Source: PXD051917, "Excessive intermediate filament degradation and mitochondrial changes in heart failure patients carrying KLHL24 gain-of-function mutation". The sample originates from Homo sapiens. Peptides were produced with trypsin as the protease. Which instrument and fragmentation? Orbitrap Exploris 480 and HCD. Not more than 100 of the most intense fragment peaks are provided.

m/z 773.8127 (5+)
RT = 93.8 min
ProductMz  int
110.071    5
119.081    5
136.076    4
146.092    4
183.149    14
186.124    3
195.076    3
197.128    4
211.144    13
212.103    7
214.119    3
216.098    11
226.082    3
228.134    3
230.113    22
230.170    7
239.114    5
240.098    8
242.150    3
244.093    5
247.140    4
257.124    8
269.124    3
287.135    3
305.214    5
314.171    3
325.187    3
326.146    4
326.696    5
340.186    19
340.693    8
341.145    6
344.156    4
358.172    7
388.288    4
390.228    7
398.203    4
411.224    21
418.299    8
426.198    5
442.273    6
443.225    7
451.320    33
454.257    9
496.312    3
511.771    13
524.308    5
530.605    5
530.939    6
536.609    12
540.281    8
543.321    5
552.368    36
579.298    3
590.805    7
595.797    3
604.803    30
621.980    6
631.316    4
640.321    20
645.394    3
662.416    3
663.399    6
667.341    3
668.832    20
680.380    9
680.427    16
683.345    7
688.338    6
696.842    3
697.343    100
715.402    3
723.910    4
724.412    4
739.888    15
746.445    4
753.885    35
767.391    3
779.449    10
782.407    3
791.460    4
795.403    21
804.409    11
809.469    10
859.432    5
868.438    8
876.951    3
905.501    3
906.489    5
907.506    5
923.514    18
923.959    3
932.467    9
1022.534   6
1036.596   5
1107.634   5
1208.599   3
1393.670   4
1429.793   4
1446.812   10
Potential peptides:
1. [+304.2071]-HTHVQDGEAGGITQQIGATNVPLEAINEQTK[+304.2071]: 99%
Mods: a TMTpro tag on the N-terminus and a TMTpro tag on K31
Theoretical neutral mass: 3864.0263 Da
Mass error: +0.2 ppm
Bonds covered: 23 of 30
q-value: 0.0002
From protein: Eukaryotic translation initiation factor 5B (EIF5B, O60841)
Measured neutral mass: 3864.027 Da
Marked peaks: 451.320 y1, 552.368 y2, 680.427 y3, 809.469 y4, 923.514 y5, 1036.596 y6, 1107.634 y7, 1446.812 y10, 723.910 y10^2, 442.273 b1, 543.321 b2, 680.380 b3, 340.693 b3^2, 779.449 b4, 390.228 b4^2, 907.506 b5, 454.257 b5^2, 1022.534 b6, 511.771 b6^2, 540.281 b7^2, 1208.599 b8, 604.803 b8^2, 640.321 b9^2, 668.832 b10^2, 1393.670 b11, 697.343 b11^2, 753.885 b12^2, 804.409 b13^2, 536.609 b13^3, 868.438 b14^2, 579.298 b14^3, 932.467 b15^2, 621.980 b15^3, 662.416 y3-H2O, 663.399 y3-NH3, 791.460 y4-H2O, 905.501 y5-H2O, 906.489 y5-NH3, 1429.793 y10-NH3, 715.402 y10-NH3^2, 595.797 b8-H2O^2, 631.316 b9-H2O^2, 688.338 b11-H2O^2, 795.403 b13-H2O^2, 859.432 b14-H2O^2, 923.959 b15-NH3^2, 183.149 int. PL-CO, 186.124 int. NV-CO, 197.128 int. VP, 211.144 int. PL, 212.103 int. TQ-H2O, 214.119 int. NV, 216.098 int. TN, 228.134 int. VQ, 230.113 int. TQ, 239.114 int. TH, 242.150 int. QI, 244.093 int. QD, 257.124 int. QQ, 269.124 int. ATN-H2O, 287.135 int. ATN, 314.171 int. LEA, 340.186 int. PLE, 344.156 int. GATN, 358.172 int. TQQ, 411.224 int. PLEA, 524.308 int. PLEAI, 110.071 Imm-H, 305.214 intact tag, 724.412 y10^2 13C